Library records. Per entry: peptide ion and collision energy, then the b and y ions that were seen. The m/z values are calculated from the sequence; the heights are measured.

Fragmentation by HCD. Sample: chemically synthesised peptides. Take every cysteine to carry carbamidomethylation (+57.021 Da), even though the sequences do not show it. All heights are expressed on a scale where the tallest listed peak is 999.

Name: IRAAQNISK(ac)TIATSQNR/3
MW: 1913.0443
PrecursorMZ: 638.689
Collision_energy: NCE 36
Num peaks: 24
175.12 100 y1
270.19 30 b2
289.16 40 y2
327.69 50 b6++
341.23 30 b3
384.23 20 b7++
412.27 40 b4
417.22 50 y3
427.75 10 b8++
504.25 170 y4
540.33 150 b5
563.32 50 b10++
605.30 490 y5
654.37 519 b6
655.38 160 b12++
676.34 999 y6
767.45 300 b7
789.42 360 y7
854.48 250 b8
890.47 410 y8
1024.59 90 b9
1060.57 90 y9
1125.64 90 b10
1147.61 140 y10

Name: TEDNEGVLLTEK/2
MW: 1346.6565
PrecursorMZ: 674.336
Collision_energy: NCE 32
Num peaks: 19
147.11 173 y1
231.10 740 b2
276.16 148 y2
346.12 247 b3
377.20 654 y3
460.17 74 b4
490.29 469 y4
589.21 111 b5
603.37 666 y5
646.23 12 b6
702.44 136 y6
745.30 37 b7
759.46 987 y7
858.38 12 b8
888.50 308 y8
971.47 12 b9
1002.55 271 y9
1117.57 999 y10
1246.62 62 y11

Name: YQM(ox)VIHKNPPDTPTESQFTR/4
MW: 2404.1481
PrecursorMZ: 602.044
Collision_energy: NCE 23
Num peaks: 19
175.12 100 y1
276.17 200 y2
292.13 200 b2
319.67 200 y5++
423.24 599 y3
483.24 899 y8++
513.25 300 b13+++
546.94 300 b14+++
551.29 400 y4
589.95 300 b15+++
618.96 200 b16+++
638.33 999 y5
670.33 200 b11++
720.85 699 b12++
767.37 500 y6
819.90 300 b14++
868.42 300 y7
884.42 200 b15++
965.47 200 y8

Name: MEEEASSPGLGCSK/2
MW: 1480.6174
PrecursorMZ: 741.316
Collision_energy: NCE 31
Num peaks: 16
147.11 120 y1
234.14 40 y2
261.09 480 b2
390.13 210 b3
394.18 80 y3
451.20 240 y4
519.18 90 b4
564.28 50 y5
621.30 110 y6
718.36 999 y7
805.39 360 y8
892.42 509 y9
963.46 340 y10
1092.50 190 y11
1221.54 220 y12
1350.58 40 y13

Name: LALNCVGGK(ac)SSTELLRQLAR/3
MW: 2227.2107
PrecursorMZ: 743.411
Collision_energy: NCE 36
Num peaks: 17
175.12 100 y1
185.13 160 b2
246.16 20 y2
298.21 30 b3
412.26 20 b4
435.29 20 y7++
487.30 30 y4
593.85 20 y10++
637.36 90 y11++
722.42 50 y12++
750.93 160 y13++
779.44 999 y14++
828.97 380 y15++
908.99 360 y16++
966.01 450 y17++
1022.55 140 y18++
1058.07 60 y19++